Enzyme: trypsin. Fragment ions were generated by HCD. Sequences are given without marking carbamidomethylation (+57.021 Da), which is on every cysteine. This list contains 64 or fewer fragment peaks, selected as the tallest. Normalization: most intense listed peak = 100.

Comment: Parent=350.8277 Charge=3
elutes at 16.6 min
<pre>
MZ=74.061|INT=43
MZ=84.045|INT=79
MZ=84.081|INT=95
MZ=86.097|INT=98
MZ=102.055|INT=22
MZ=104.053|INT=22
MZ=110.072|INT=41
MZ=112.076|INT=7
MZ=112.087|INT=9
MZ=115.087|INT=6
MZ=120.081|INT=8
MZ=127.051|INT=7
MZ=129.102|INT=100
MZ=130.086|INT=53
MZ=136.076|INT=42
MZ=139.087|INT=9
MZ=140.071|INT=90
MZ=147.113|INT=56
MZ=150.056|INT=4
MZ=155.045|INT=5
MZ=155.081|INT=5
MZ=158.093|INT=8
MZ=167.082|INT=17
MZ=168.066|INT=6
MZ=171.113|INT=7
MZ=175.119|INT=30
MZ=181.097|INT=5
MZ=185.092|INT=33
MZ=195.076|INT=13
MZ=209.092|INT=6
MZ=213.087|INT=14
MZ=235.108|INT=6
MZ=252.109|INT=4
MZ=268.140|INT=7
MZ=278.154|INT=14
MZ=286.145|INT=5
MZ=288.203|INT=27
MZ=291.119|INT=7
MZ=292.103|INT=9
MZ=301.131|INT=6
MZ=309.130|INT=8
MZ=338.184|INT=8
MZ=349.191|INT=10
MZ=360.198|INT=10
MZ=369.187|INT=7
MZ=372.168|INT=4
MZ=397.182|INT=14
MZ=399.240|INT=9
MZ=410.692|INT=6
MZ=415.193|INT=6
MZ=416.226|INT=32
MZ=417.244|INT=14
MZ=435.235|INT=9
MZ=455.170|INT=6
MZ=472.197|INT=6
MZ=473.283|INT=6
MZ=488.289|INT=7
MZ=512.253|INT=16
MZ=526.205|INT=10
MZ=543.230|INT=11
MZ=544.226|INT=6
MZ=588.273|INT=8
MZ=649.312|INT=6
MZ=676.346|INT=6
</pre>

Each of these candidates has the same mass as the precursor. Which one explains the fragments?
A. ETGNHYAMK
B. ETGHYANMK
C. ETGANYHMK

ETGNHYAMK, candidate A. Matches (b and y ions) = 7 for A, 4 for B and 4 for C.

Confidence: 99%
Marked peaks:
74.061 → y1++
84.045 → imm. E-H2O
84.081 → imm. K-NH3
102.055 → a1+
104.053 → imm. M
110.072 → imm. H
129.102 → y1-H2O+
130.086 → y1-NH3+
136.076 → imm. Y
147.113 → y1+
213.087 → b2-H2O+
278.154 → y2+
309.130 → GNH internal
349.191 → y3+
372.168 → HYA internal
410.692 → y7++
472.197 → GNHY internal
512.253 → y4+
649.312 → y5+